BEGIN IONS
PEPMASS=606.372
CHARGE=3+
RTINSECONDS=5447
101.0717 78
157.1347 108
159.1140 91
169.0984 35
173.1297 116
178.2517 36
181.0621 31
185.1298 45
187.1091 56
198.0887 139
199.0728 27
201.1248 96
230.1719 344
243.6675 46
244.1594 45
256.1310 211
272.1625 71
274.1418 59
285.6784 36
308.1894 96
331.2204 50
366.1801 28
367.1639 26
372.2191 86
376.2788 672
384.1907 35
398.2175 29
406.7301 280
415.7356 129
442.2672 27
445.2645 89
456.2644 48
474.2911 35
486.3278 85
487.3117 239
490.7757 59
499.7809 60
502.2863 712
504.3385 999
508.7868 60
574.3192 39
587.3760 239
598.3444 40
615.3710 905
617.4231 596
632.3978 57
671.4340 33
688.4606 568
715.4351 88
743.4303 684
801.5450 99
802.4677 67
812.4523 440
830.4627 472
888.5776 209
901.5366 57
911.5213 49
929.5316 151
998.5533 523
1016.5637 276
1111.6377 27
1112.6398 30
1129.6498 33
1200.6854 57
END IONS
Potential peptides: {"[TMT6plex]-TNGLQSVSIAIQK[TMT6plex]": "99%"}
Mods: a TMT 6/10/11-plex tag on the N-terminus and a TMT 6/10/11-plex tag on K13
Elemental formula: C74[13C]8H143N19[15N]2O24
Intensity explained: 88%
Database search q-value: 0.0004
Observed mass: 1816.094 Da
Stretches of unproven order: none
Assignments:
- 504.3385: y2
- 615.3710: b4
- 502.2863: b3
- 743.4303: b5
- 376.2788: y1
- 617.4231: y3
- 688.4606: y4
- 998.5533: b8-H2O
- 830.4627: b6
- 812.4523: b6-H2O
- 230.1719: cleaved tag
- 1016.5637: b8
- 487.3117: y2-NH3
- 587.3760: a4
- 256.1310: int. SVS-H2O
- 888.5776: y6
- 929.5316: b7
- 173.1297: int. SI-CO
- 157.1347: int. IA-CO
- 801.5450: y5
- 201.1248: int. SI
- 159.1140: int. SV-CO
- 445.2645: b2
- 715.4351: a5
- 486.3278: y2-H2O
- 101.0717: Imm-Q
- 272.1625: int. SIA
- 802.4677: a6
- 274.1418: int. SVS
- 1200.6854: b10
- 901.5366: a7
- 187.1091: int. SV
- 331.2204: b1
- 911.5213: b7-H2O
- 244.1594: y2-NH3++
- 185.1298: int. IA
- 598.3444: b4-NH3
- 474.2911: a3
- 169.0984: int. SV-H2O
- 1129.6498: b9
- 671.4340: y4-NH3
- 1112.6398: b9-H2O iso1
- 1111.6377: b9-H2O

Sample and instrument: The sample derives from Desulfitobacterium hafniense DCB-2. Sample conditions: strain: DCB-2; material: cells; extract: OFF-Gel peptide fraction; fraction: 12. Digest: trypsin. MS2 spectra: HCD, acquired on Orbitrap Fusion Lumos.